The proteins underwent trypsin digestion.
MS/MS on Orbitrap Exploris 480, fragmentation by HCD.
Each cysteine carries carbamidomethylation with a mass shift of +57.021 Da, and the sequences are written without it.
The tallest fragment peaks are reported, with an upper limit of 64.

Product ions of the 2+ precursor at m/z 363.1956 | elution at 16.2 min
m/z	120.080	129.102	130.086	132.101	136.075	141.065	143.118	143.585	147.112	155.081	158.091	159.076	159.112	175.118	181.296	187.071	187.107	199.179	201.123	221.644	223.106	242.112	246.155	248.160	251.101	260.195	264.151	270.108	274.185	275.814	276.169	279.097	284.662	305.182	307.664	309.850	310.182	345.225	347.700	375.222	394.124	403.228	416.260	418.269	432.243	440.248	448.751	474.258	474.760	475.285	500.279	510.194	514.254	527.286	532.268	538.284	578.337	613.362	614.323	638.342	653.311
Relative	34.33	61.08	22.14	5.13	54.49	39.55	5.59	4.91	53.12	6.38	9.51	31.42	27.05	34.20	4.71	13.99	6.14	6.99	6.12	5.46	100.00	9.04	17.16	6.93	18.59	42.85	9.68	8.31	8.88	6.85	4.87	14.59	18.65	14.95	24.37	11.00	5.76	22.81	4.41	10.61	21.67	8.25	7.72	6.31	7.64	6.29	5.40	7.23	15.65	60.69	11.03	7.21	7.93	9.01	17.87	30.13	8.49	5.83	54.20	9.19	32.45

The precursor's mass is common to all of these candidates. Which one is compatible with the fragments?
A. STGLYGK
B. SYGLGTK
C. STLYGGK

B
In terms of matched b and y ions, the counts are 2 for A, 7 for B and 2 for C.

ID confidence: very high, 99%
Peak annotations: y(1)-H2O (129.102), y(1)-NH3 (130.086), Imm-Y (136.075), y(1) (147.112), y(4)-NH3++ (201.123), a(2) (223.106), y(2) (248.160), b(2) (251.101), y(3) (305.182), y(4) (418.269), y(5) (475.285), y(6) (638.342)